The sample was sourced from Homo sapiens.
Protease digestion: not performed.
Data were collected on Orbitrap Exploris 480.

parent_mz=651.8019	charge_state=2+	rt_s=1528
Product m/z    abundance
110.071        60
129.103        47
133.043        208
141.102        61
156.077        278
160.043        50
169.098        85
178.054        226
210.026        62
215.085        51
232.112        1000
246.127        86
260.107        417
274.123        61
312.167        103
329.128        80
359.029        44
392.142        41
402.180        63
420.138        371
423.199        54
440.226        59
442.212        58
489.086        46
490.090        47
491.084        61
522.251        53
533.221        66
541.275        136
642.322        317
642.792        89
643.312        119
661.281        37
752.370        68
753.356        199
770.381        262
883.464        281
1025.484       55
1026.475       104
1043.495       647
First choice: C[Carbamidomethyl]VC[Carbamidomethyl]LQTTQGVH [99%]
Modified residues: carbamidomethylation on C1 and carbamidomethylation on C3
Molecular formula: C52H87N17O18S2
Theoretical neutral mass: 1301.5856 Da
Cleavages seen: 8 of 10
Source protein: C-X-C motif chemokine 5 (CXCL5, P42830)
Species: Homo sapiens
Matched peaks: 156.077 y1 | 312.167 y3 | 440.226 y4 | 541.275 y5 | 642.322 y6 | 770.381 y7 | 883.464 y8 | 1043.495 y9 | 522.251 y9^2 | 260.107 b2 | 420.138 b3 | 533.221 b4 | 661.281 b5 | 423.199 y4-17 | 752.370 y7-18 | 753.356 y7-17 | 1025.484 y9-18 | 1026.475 y9-17 | 133.043 a1 | 232.112 a2 | 392.142 a3 | 642.792 parent-18^2 | 246.127 int(C[Carbamidomethyl]L-28) | 274.123 int(C[Carbamidomethyl]L) | 402.180 int(C[Carbamidomethyl]LQ) | 110.071 immonium H